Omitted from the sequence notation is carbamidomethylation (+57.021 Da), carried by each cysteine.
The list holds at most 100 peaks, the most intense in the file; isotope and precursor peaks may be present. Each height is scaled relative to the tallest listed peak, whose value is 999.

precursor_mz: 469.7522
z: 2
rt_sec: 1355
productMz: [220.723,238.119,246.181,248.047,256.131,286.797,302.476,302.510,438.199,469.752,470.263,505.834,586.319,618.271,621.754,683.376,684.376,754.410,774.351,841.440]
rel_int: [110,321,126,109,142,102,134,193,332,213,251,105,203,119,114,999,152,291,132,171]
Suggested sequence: PSAPPQDVK - secure, 99%
Modified residues: none
Formula: C41H67N11O14
Precursor mass error: +3.1 ppm
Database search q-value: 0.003
Protein: Receptor-type tyrosine-protein phosphatase S (PTPRS, Q13332)
Position in protein: 618-626
Measured neutral mass: 937.490 Da
Order taken from the database: P5-D7, V8-K9
Annotated peaks: 246.181 (y2); 586.319 (y5); 683.376 (y6); 754.410 (y7); 841.440 (y8); 256.131 (b3); 238.119 (b3-18); 469.752 (prec^2); 438.199 (PPQD internal); 684.376 (y6 13C)

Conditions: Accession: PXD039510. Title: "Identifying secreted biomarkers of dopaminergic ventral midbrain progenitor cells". Biological source: Homo sapiens. Sample details: method: label-free LC-MS/MS, Q Exactive HF-X. Proteins were proteolysed with trypsin. Fragmentation type: HCD.